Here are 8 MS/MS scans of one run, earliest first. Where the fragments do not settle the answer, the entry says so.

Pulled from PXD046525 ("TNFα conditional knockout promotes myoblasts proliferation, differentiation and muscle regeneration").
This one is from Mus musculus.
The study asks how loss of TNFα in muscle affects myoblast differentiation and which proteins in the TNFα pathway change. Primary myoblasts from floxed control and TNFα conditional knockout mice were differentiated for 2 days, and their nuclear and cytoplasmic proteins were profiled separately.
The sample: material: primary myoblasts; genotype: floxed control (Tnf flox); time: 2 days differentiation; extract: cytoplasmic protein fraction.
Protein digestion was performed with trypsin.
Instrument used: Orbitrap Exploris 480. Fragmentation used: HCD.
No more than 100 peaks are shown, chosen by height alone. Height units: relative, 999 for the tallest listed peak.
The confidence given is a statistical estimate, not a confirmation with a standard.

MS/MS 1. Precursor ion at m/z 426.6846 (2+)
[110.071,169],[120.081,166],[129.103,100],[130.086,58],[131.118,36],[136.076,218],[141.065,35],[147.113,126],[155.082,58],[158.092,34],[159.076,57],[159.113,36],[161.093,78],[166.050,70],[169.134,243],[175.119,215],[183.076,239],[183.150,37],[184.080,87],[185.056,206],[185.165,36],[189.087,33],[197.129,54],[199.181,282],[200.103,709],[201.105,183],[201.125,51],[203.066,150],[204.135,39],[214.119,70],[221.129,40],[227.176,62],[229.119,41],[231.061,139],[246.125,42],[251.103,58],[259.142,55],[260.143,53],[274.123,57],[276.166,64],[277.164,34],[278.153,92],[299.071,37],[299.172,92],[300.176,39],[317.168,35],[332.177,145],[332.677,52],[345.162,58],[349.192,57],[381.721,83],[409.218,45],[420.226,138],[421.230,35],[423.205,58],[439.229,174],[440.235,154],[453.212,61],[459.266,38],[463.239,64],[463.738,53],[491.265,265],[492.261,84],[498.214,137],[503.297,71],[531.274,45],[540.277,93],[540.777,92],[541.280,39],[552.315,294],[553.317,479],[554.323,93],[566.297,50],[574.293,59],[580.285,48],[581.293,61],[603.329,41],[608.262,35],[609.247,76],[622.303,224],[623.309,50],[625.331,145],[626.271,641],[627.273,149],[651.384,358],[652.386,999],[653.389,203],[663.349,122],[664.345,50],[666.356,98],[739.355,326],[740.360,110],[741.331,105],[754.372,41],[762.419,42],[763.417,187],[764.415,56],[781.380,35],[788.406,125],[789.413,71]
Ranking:
1. DDMAAAMK (prob. 90%)
Matched peaks: y5+ 491.265 | y6+ 622.303 | a2+ 203.066 | b2+ 231.061 | y4+ 420.226 | y1+ 147.113 | y1-H2O+ 129.103 | y2+ 278.153 | y1-NH3+ 130.086 | y3+ 349.192 | y2-H2O+ 260.143 | y6+ 13C 623.309 | y4+ 13C 421.230

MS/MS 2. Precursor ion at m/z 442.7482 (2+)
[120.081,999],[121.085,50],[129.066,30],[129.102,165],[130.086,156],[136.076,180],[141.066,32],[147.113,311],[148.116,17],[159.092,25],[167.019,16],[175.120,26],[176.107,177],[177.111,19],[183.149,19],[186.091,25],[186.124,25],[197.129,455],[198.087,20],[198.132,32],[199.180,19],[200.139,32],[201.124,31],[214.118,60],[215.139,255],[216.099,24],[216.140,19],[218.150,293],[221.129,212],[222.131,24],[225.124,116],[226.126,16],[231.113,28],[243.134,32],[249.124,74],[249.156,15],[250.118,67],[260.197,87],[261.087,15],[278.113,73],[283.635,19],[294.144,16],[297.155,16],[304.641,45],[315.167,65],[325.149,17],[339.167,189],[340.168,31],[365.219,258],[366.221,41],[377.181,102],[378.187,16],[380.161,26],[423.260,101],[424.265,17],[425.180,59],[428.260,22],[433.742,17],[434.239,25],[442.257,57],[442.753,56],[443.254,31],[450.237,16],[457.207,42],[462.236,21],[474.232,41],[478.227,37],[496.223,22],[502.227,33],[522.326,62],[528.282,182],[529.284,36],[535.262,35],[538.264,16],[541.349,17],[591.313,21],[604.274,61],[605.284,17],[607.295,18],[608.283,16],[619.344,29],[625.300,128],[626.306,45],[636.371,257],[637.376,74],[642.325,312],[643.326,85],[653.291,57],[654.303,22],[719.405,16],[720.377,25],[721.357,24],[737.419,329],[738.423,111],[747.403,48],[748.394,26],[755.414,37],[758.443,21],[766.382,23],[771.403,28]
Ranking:
1. FTNVYIK (prob. 99%)
Matched peaks: Imm-F 120.081 | y6+ 737.419 | y1+ 147.113 | y5+ 636.371 | a2+ 221.129 | Imm-Y 136.076 | y1-H2O+ 129.102 | y1-NH3+ 130.086 | b5+ 625.300 | y6+ 13C 738.423 | internal NVY 377.181 | y3+ 423.260 | y2+ 260.197 | b2+ 249.124 | y5+ 13C 637.376 | internal TNV 315.167 | y4+ 522.326 | internal NV 214.118 | Imm-F 13C 121.085 | b5+ 13C 626.306 | internal TNVY 478.227 | y5-NH3+ 619.344 | b2-H2O+ 231.113 | b6-H2O+ 720.377 | internal NV-CO 186.124 | precursor-NH3++ 434.239 | b6-NH3+ 721.357 | a2+ 13C 222.131 | internal TN 216.099 | b4+ 462.236 | internal TN-H2O 198.087 | b5-H2O+ 607.295 | y3+ 13C 424.265 | precursor-H2O++ 433.742 | y1+ 13C 148.116 | y6-H2O+ 719.405 | internal TNV-H2O 297.155 | internal NVY 13C 378.187

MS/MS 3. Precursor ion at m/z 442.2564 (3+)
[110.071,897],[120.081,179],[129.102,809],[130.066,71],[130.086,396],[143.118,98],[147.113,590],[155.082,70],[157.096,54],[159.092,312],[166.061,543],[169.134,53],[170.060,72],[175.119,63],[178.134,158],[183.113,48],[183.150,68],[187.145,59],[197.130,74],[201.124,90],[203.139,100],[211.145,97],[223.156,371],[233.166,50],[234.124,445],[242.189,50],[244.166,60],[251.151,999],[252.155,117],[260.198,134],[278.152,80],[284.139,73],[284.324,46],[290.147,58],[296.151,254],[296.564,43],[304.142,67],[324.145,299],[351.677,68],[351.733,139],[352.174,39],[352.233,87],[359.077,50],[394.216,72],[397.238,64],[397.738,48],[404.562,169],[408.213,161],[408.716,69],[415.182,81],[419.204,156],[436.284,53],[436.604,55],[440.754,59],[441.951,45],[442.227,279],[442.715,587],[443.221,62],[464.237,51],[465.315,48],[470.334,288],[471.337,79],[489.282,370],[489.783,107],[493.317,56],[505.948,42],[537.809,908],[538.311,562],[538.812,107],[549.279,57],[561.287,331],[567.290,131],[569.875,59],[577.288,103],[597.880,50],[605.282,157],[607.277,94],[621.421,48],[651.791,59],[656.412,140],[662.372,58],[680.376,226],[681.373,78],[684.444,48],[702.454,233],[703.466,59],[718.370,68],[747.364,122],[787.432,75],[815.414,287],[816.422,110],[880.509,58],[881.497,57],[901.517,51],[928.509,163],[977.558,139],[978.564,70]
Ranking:
1. LHPPSHWPLIK (prob. 99%)
Matched peaks: b2+ 251.151 | y9++ 537.809 | Imm-H 110.071 | y1-H2O+ 129.102 | y1+ 147.113 | y9++ 13C 538.311 | y1-NH3+ 130.086 | a2+ 223.156 | y8++ 489.282 | Imm-W 159.092 | internal HW 324.145 | y4+ 470.334 | internal HW-CO 296.151 | y10+++ 404.562 | internal PPSHW 605.282 | internal HPPS 419.204 | y5+ 656.412 | y8+ 977.558 | y2+ 260.198 | b2+ 13C 252.155 | y8++ 13C 489.783 | y9++ 13C2 538.812 | internal PL 211.145 | y4+ 13C 471.337 | internal WP 284.139 | y8+ 13C 978.564 | internal PSHWPL 718.370 | internal PL-CO 183.150 | y6++ 397.238 | y3++ 187.145 | y7+ 880.509 | y2-H2O+ 242.189 | y6++ 13C 397.738

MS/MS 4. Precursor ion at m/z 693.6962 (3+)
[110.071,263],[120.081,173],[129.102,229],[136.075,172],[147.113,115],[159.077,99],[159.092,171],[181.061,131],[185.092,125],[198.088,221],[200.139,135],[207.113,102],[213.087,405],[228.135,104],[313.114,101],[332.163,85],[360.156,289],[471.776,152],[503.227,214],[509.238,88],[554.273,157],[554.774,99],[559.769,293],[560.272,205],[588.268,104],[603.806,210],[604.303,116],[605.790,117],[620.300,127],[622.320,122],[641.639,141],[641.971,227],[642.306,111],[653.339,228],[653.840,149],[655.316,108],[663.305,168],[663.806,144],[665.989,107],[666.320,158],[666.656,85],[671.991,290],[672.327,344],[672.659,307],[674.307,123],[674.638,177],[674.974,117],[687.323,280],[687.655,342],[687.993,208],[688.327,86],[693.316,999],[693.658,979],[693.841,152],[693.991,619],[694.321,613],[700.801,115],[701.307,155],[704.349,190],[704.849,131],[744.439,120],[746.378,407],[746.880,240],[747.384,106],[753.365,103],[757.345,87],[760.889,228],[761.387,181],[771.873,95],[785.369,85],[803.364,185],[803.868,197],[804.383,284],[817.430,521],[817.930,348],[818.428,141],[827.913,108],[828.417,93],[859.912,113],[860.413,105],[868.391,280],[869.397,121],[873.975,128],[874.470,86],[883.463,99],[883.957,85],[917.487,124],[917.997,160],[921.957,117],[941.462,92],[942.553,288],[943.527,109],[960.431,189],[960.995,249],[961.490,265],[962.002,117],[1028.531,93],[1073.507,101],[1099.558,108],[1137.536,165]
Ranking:
1. ASSSILINEAEPTTNIQIR, carrying a sodium ion in place of a proton (+21.982 Da) at an undetermined site (prob. 90%)
Matched peaks: y14++ 817.430 | y14++ 13C 817.930 | y17++ 13C 961.490 | y17++ 960.995 | y13++ 760.889 | y12++ 704.349 | y13++ 13C 761.387 | b11+ 1137.536 | y8++ 471.776 | y14++ 13C2 818.428 | y12++ 13C 704.849 | y15++ 873.975 | y16++ 917.487 | y6+ 744.439 | b2+ 159.077 | y15++ 13C 874.470

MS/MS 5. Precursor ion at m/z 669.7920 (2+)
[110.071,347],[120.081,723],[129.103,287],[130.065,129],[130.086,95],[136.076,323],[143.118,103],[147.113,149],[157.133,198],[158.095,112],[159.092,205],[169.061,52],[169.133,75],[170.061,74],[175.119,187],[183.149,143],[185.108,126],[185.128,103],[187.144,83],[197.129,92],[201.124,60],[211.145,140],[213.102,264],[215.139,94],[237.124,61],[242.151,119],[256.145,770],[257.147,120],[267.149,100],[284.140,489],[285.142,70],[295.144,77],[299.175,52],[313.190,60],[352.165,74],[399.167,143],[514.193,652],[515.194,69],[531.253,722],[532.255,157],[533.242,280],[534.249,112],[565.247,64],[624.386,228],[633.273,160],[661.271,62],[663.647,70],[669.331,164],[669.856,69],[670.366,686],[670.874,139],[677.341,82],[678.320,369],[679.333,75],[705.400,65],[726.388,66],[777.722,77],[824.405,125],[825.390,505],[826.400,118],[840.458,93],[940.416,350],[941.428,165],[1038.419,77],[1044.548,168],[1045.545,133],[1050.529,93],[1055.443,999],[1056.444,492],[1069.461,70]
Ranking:
1. (+26)-AWDDFFPGSDR (prob. 85%)
Matched peaks: y9+ 1055.443 | a2+ 256.145 | Imm-F 120.081 | y5+ 531.253 | b4+ 514.193 | y7+ 825.390 | y9+ 13C 1056.444 | b2+ 284.140 | y6+ 678.320 | y8+ 940.416 | Imm-W 159.092 | y1+ 175.119 | y5+ 13C 532.255 | b3+ 399.167 | a2+ 13C 257.147 | y7+ 13C 826.400 | internal FF-CO 267.149 | y9-NH3+ 1038.419 | internal FF 295.144 | b2+ 13C 285.142 | b4+ 13C 515.194

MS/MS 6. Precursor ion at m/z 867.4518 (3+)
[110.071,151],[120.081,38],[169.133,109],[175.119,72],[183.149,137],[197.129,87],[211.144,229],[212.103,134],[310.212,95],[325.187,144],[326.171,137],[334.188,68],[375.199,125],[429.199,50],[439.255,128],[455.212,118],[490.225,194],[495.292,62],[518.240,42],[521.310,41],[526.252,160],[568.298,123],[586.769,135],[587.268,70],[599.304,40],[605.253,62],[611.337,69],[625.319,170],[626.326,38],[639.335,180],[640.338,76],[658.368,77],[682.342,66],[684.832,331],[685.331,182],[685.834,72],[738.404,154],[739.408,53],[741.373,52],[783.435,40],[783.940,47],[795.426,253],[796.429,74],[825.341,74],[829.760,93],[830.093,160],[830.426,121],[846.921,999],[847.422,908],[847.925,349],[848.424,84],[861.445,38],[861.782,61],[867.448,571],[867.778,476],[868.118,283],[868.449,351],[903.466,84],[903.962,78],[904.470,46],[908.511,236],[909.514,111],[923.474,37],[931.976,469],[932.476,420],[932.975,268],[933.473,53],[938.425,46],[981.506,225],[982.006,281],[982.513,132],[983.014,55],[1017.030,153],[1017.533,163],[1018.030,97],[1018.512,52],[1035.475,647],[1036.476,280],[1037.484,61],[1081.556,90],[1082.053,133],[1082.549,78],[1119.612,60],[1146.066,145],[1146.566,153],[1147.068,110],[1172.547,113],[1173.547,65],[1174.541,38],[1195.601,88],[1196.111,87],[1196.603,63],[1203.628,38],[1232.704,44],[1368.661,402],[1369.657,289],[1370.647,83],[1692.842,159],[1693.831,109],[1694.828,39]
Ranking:
1. LPVEEAVGIPNIPVHPIGYN(deam)DAER (prob. 95%)
Matched peaks: y15++ 846.921 | y15++ 13C 847.422 | y9+ 1035.475 | precursor+++ 867.448 | precursor+++ 13C 867.778 | y17++ 931.976 | y17++ 13C 932.476 | y12+ 1368.661 | precursor+++ 13C3 868.449 | y15++ 13C2 847.925 | y12++ 684.832 | y12+ 13C 1369.657 | precursor+++ 13C2 868.118 | y18++ 13C 982.006 | y9+ 13C 1036.476 | y17++ 13C2 932.975 | b8+ 795.426 | b9+ 908.511 | b2+ 211.144 | y18++ 981.506 | y4+ 490.225 | y12++ 13C 685.331 | b6+ 639.335 | internal PVEEAV 625.319 | y19++ 13C 1017.533 | internal PVEEA 526.252 | y23+++ 13C 830.093 | y15+ 1692.842 | b7+ 738.404 | y19++ 1017.030 | y21++ 13C 1146.566 | Imm-H 110.071 | y21++ 1146.066 | internal IPN 325.187 | internal PVE 326.171 | a2+ 183.149 | y10++ 586.769 | internal PN 212.103 | y20++ 13C 1082.053 | y18++ 13C2 982.513 | b4+ 439.255 | y3+ 375.199 | b5+ 568.298 | y23+++ 13C2 830.426 | internal PVEE 455.212 | y10+ 1172.547 | b9+ 13C 909.514 | y21++ 13C2 1147.068 | internal PV-CO 169.133 | y15+ 13C 1693.831 | y19++ 13C2 1018.030 | b3+ 310.212 | y23+++ 829.760 | y20++ 1081.556 | y22++ 1195.601 | y22++ 13C 1196.111 | internal PV 197.129 | y16++ 903.466 | y15++ 13C3 848.424 | y16++ 13C 903.962 | y20++ 13C2 1082.549 | internal PNIPVH 658.368 | b6+ 13C 640.338 | b8+ 13C 796.429 | y7+ 825.341 | y1+ 175.119 | y12++ 13C2 685.834 | y10++ 13C 587.268 | a6+ 611.337 | internal PVH 334.188 | y10+ 13C 1173.547 | y22++ 13C2 1196.603 | y5+ 605.253 | y9+ 13C2 1037.484 | precursor-H2O+++ 13C 861.782 | b11+ 1119.612 | y18++ 13C3 983.014 | b7+ 13C 739.408 | y17++ 13C3 933.473 | y13++ 741.373 | internal VEEA 429.199 | b15++ 13C 783.940 | y16++ 13C2 904.470 | y8+ 938.425 | b12+ 1232.704 | y9++ 518.240 | internal PNIPV 521.310 | b15++ 783.435 | y15+ 13C2 1694.828 | internal PVEEAV 13C 626.326 | precursor-H2O+++ 861.445 | y10+ 13C2 1174.541

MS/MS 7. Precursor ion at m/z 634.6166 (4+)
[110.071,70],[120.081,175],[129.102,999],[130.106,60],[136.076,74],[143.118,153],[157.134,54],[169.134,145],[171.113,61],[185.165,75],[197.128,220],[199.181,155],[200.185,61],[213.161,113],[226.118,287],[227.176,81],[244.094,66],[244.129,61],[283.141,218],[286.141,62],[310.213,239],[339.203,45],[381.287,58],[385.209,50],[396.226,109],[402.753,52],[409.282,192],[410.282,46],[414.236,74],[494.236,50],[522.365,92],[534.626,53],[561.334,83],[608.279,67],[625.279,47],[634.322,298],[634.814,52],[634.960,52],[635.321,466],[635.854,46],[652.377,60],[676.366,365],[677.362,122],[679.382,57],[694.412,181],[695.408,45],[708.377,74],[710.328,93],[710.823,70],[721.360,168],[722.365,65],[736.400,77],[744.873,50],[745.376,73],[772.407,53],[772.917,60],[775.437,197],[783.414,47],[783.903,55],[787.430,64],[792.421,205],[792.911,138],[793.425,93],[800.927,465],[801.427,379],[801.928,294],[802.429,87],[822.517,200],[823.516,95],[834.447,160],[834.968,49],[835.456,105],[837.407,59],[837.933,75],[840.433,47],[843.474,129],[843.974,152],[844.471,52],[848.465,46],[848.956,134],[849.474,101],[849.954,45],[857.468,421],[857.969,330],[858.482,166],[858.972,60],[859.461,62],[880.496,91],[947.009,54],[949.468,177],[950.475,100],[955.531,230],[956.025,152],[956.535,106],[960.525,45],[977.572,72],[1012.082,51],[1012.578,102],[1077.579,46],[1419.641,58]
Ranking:
1. NELHNLLDKPQLQGIPVLVLGN(-nh3)K (prob. 30%)
Matched peaks: y1-H2O+ 129.102 | b14++ 800.927 | b15++ 857.468 | b14++ 13C 801.427 | b15++ 13C 857.969 | b14++ 13C2 801.928 | y2-H2O+ 226.118 | internal IPV 310.213 | b17++ 955.531 | y3-H2O+ 283.141 | b14-NH3++ 792.421 | y8+ 822.517 | internal PVLV 409.282 | b8+ 949.468 | b6+ 721.360 | b7+ 834.447 | b17++ 13C 956.025 | b15-NH3++ 848.956 | y4-H2O+ 396.226 | b7+ 13C 835.456 | b18++ 13C 1012.578 | b8+ 13C 950.475 | y8+ 13C 823.516 | internal PVLVL 522.365 | b14++ 13C3 802.429 | y4+ 414.236 | b12++ 708.377 | Imm-H 110.071 | b5+ 608.279 | b2+ 244.094 | b6+ 13C 722.365 | y2+ 244.129 | y1-H2O+ 13C 130.106 | b17-NH3++ 947.009 | b13++ 772.407 | b18++ 1012.082 | b4+ 494.236 | b15-H2O++ 848.465 | internal PVLV 13C 410.282 | b9+ 1077.579 | internal PQL 339.203

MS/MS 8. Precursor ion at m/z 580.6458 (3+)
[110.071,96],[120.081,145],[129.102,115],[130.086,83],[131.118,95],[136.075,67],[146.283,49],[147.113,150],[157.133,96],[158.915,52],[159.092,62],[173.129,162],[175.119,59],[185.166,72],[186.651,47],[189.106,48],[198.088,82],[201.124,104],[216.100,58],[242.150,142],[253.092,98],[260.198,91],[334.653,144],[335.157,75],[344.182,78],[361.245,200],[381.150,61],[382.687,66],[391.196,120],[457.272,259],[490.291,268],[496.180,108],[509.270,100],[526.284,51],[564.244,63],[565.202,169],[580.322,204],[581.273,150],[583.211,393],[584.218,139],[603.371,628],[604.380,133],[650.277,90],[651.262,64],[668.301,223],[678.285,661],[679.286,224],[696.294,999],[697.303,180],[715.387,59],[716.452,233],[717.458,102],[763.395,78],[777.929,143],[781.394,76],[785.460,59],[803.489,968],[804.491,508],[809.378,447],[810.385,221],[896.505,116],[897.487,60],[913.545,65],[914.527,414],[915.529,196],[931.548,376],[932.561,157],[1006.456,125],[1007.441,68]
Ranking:
1. NEHN(deam)SILQSLLETLK (prob. 80%)
2. N(deam)EHNSILQSLLETLK (prob. 15%)
Matched peaks, taking the likeliest candidate: b6+ 696.294 | y7+ 803.489 | b6-H2O+ 678.285 | y5+ 603.371 | y7+ 13C 804.491 | b7+ 809.378 | y8-NH3+ 914.527 | b5+ 583.211 | y8+ 931.548 | y4+ 490.291 | y8-H2O++ 457.272 | y6+ 716.452 | b6-H2O+ 13C 679.286 | a6+ 668.301 | b7+ 13C 810.385 | y3+ 361.245 | y8-NH3+ 13C 915.529 | b6+ 13C 697.303 | b5-H2O+ 565.202 | internal SI-CO 173.129 | y1+ 147.113 | internal LQ 242.150 | b5+ 13C 584.218 | y5+ 13C 604.380 | b9-H2O+ 1006.456 | y1-H2O+ 129.102 | b4+ 496.180 | internal SI 201.124 | y6+ 13C 717.458 | internal HN(deam) 253.092 | Imm-H 110.071 | y2+ 260.198 | y1-NH3+ 130.086 | internal LET 344.182 | b9-NH3+ 1007.441 | y8-H2O+ 913.545 | b3+ 381.150 | a2+ 216.100